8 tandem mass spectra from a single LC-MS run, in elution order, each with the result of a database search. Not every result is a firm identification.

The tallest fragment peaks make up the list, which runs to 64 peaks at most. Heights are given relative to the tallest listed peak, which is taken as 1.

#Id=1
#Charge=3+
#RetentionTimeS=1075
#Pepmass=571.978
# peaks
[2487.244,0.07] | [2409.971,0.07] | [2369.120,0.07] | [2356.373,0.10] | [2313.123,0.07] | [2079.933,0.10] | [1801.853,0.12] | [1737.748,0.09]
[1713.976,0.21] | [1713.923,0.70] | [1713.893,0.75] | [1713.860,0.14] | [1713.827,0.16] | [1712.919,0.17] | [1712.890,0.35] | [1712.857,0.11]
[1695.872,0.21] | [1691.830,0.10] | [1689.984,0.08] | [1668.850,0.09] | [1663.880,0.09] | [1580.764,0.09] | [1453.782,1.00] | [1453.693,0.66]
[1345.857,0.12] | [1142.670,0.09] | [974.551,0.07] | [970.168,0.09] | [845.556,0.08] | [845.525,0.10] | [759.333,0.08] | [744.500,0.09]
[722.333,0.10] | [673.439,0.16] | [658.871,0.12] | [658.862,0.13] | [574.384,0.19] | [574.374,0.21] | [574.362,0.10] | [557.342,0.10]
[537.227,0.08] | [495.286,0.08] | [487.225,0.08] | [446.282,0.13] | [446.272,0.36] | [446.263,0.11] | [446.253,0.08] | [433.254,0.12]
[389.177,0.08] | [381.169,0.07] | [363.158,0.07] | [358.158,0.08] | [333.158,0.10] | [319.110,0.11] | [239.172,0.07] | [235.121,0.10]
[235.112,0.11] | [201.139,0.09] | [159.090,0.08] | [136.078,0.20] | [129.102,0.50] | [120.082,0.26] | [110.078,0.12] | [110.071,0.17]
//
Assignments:
446.272,y4
574.362,y5
673.439,y6
845.525,y8
974.551,y9
658.871,y12++
1453.782,y13
557.342,y5-NH3
722.333,b6-H2O
381.169,internal-HGW
110.071,immonium H
136.078,immonium Y
159.090,immonium W
Putative peptide: YPHGWVETAVKSALR
Reliability: almost certain, 99%
Modified residues: none; Calculated mass: 1712.8998 Da; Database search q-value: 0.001; Source protein: L-amino-acid oxidase (IL4I1, Q96RQ9)

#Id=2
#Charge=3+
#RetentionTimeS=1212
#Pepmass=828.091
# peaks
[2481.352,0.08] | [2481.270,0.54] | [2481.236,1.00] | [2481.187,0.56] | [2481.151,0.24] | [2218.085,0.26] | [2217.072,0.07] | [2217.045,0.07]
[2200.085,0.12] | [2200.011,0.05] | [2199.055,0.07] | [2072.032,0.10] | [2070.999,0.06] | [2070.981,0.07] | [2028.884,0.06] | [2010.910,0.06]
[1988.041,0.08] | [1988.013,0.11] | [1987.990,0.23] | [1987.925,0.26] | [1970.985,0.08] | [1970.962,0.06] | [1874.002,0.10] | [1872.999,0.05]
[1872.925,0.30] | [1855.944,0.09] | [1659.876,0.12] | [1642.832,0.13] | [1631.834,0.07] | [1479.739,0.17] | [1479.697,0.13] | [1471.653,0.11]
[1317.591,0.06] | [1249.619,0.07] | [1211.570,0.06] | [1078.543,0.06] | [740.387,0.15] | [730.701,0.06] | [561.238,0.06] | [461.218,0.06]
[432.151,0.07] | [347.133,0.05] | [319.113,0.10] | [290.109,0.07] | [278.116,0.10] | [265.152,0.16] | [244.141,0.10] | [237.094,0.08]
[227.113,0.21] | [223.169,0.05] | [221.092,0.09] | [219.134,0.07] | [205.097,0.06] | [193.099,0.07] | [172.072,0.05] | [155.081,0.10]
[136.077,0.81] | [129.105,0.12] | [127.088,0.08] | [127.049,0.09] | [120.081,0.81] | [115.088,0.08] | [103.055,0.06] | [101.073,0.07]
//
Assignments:
265.152,y2
244.141,b2
740.387,b7
1659.876,b15
1874.002,b17
2218.085,b20
1211.570,y11-H2O
227.113,b2-NH3
1642.832,b15-NH3
1855.944,b17-H2O
1970.985,b18-H2O
2072.032,b19-H2O
2200.085,b20-H2O
120.081,immonium F
136.077,immonium Y
Putative peptide: SRPGRGEPRFISVGYVDDTQFV
Reliability: about even, 60%
Other candidates: another sequence or form - about even, 40%

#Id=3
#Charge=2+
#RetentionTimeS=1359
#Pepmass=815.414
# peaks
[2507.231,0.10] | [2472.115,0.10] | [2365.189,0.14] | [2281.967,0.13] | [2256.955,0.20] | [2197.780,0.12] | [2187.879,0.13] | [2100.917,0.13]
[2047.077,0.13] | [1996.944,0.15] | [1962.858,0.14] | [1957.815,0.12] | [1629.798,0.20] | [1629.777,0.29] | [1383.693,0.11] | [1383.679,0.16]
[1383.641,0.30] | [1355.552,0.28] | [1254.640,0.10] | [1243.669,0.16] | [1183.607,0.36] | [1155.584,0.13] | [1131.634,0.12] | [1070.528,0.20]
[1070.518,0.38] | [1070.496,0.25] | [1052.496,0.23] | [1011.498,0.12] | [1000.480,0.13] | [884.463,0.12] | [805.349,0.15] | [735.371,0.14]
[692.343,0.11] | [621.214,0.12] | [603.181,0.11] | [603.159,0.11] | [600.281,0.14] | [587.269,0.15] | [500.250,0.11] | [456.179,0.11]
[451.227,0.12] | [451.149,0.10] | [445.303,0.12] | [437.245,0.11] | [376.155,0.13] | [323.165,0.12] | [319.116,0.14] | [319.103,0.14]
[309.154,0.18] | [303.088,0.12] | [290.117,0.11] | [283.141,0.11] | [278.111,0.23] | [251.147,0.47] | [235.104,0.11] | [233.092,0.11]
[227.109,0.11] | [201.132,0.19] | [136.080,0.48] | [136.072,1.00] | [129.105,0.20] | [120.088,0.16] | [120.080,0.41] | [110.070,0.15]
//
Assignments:
251.147,b2
884.463,b8
500.250,b9++
1070.528,b10
1183.607,b11
1254.640,b12
1383.693,b13
692.343,b13++
1052.496,b10-H2O
110.070,immonium H
120.080,immonium F
Putative peptide: HLAKTAFDDAIAELD
Reliability: almost certain, 99%
Modified residues: none; Calculated mass: 1628.8046 Da; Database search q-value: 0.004; Source protein: 14-3-3 protein gamma (YWHAG, P61981)

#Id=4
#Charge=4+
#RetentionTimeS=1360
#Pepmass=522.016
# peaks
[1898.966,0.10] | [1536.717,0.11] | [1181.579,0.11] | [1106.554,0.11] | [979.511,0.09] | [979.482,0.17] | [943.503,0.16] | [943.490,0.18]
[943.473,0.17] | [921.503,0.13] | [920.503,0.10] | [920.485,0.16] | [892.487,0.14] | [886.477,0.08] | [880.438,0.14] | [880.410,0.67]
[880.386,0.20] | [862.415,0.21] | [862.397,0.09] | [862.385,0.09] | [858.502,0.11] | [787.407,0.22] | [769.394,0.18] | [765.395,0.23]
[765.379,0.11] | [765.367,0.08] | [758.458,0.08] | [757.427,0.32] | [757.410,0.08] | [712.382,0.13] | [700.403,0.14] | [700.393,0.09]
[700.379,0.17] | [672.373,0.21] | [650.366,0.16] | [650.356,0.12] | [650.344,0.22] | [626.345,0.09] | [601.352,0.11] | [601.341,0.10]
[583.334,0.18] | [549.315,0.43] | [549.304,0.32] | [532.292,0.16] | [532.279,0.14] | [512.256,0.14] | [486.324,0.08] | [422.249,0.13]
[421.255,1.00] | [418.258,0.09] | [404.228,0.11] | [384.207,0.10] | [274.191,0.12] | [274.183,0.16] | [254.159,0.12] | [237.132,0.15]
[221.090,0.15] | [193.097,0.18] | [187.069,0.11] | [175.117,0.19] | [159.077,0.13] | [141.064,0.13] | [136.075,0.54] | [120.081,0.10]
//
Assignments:
175.117,y1
274.191,y2
421.255,y3
549.315,y4
650.366,y5
765.395,y6
880.410,y7
979.482,y8
1898.966,y16
187.069,b2
700.379,b6
787.407,b7
886.477,b8
943.503,b9
1106.554,b10
1536.717,b14
404.228,y3-NH3
532.292,y4-NH3
862.397,y7-H2O
1181.579,y10-H2O
769.394,b7-H2O
159.077,a2
193.097,internal-GY-CO
221.090,internal-GY
254.159,internal-PR
601.341,internal-PRFIS
120.081,immonium F
136.075,immonium Y
Putative peptide: GEPRFISVGYVDDTQFVR
Reliability: almost certain, 99%
Modified residues: none; Calculated mass: 2084.0327 Da; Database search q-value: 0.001

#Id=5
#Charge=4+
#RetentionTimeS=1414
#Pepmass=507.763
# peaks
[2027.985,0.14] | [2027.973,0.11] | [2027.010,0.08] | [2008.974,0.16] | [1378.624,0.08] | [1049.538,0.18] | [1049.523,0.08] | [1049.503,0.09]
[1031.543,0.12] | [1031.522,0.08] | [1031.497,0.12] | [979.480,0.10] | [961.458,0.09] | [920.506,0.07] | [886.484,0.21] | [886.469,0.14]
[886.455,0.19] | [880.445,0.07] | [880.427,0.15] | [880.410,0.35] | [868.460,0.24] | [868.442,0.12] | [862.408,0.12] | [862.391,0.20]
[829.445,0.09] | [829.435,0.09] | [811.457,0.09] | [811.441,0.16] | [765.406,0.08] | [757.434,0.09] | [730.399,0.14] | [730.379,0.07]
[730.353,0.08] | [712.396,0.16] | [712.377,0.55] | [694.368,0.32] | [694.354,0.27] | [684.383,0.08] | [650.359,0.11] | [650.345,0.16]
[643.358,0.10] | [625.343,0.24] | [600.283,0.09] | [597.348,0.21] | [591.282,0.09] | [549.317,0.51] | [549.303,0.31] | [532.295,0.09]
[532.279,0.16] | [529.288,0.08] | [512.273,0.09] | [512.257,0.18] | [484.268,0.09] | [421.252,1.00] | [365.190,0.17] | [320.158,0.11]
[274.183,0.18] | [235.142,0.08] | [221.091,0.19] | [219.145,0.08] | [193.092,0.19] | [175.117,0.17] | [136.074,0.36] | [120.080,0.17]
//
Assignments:
175.117,y1
274.183,y2
421.252,y3
549.317,y4
650.359,y5
880.410,y7
979.480,y8
600.283,y10++
643.358,b5
730.379,b6
829.445,b7
886.484,b8
1049.538,b9
532.295,y4-NH3
862.408,y7-H2O
961.458,y8-H2O
591.282,y10-H2O++
365.190,b3-H2O
512.257,b4-H2O
625.343,b5-H2O
712.377,b6-H2O
811.441,b7-H2O
868.460,b8-H2O
1031.522,b9-H2O
221.091,internal-GY
320.158,internal-VGY
120.080,immonium F
136.074,immonium Y
Putative peptide: EPRFISVGYVDDTQFVR
Reliability: almost certain, 99%
Modified residues: none; Calculated mass: 2027.0112 Da; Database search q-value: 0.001

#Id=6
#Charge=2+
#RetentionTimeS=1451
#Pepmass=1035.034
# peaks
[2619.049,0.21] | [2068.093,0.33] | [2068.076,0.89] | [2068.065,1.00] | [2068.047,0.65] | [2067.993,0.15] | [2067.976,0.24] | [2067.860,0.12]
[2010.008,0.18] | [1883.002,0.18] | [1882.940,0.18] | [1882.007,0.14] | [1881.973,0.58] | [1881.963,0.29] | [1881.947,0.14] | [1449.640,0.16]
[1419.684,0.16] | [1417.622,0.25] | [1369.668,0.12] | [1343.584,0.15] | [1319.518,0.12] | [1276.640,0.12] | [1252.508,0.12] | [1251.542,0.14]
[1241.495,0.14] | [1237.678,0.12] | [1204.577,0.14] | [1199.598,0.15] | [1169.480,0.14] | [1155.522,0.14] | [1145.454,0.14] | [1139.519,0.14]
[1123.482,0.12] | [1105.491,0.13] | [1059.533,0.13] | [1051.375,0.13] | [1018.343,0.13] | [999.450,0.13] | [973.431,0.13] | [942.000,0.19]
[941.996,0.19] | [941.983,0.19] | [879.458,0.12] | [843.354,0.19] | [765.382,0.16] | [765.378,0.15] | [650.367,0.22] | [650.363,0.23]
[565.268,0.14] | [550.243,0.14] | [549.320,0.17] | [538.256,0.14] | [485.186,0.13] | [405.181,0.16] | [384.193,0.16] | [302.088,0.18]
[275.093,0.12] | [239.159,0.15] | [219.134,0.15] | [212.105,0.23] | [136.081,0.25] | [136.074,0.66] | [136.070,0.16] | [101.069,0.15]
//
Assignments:
549.320,y4
650.363,y5
765.382,y6
1369.668,y12
1883.002,y16
941.996,y16++
1419.684,b13
136.074,immonium Y
Putative peptide: GEPRFIAVGYVDDTQFVR
Reliability: highly likely, 90%
Modified residues: none; Calculated mass: 2068.0378 Da; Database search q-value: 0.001; Source protein: HLA class I histocompatibility antigen, A alpha chain (HLA-A, P04439)

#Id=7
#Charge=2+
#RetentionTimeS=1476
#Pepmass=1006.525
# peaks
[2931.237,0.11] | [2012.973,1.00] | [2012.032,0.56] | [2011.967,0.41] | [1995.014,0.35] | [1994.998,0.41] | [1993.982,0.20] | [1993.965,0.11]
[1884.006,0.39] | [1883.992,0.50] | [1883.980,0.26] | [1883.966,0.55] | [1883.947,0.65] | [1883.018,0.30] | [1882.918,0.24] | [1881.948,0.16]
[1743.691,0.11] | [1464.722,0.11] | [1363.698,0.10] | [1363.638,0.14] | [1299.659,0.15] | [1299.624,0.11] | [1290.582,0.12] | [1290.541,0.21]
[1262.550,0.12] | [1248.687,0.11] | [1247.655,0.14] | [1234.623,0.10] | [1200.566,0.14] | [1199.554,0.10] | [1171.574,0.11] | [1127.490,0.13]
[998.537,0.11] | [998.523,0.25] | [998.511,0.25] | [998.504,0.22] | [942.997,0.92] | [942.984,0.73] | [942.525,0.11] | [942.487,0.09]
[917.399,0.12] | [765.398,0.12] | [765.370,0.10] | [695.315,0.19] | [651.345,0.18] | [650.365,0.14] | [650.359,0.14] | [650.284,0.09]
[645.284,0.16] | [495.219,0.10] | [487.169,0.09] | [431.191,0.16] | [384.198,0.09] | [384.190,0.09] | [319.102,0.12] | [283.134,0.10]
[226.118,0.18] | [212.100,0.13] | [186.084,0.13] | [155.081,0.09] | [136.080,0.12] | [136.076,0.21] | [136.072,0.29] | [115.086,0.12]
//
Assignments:
650.365,y5
765.398,y6
1199.554,y10
1883.018,y16
1247.655,b11
1464.722,y13-H2O
2012.032,precursor
136.076,immonium Y
1200.566,y10 iso1
Putative peptide: EPRFIAVGYVDDTQFVR
Reliability: highly likely, 90%
Modified residues: none; Calculated mass: 2011.0163 Da; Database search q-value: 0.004; Source protein: HLA class I histocompatibility antigen, A alpha chain (HLA-A, P04439)

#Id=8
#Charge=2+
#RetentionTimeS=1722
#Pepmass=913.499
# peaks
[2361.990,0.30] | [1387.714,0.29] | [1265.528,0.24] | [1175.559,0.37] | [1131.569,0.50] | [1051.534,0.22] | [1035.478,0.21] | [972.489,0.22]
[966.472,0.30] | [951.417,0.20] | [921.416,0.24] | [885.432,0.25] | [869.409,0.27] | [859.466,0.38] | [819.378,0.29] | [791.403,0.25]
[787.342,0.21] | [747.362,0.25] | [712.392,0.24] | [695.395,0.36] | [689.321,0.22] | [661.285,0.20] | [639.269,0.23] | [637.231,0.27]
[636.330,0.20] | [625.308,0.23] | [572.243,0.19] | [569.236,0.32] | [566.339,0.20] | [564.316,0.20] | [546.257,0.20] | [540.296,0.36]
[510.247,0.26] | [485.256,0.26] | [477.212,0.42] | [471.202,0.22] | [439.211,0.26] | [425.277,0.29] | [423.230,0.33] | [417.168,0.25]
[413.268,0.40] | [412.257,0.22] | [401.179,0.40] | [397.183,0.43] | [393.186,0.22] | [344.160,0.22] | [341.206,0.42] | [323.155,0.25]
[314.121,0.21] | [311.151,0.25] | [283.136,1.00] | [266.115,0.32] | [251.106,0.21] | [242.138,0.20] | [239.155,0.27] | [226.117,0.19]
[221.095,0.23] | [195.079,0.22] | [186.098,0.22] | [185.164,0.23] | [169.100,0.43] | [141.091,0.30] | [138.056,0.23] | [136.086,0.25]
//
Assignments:
413.268,y4
695.395,y7
412.257,b4
712.392,b7
859.466,b8
1131.569,b11
185.164,a2
Putative peptide: VIQAQTAFSANPANPAIL
Reliability: highly likely, 90%
Modified residues: none; Calculated mass: 1824.9734 Da; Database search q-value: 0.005; Source protein: Syntenin-1 (SDCBP, O00560)

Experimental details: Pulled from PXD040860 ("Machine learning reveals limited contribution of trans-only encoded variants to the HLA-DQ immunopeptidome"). In terms of species, the sample is from Homo sapiens. The analysis was done without digesting the sample with a protease. Acquisition was done on TripleTOF 5600.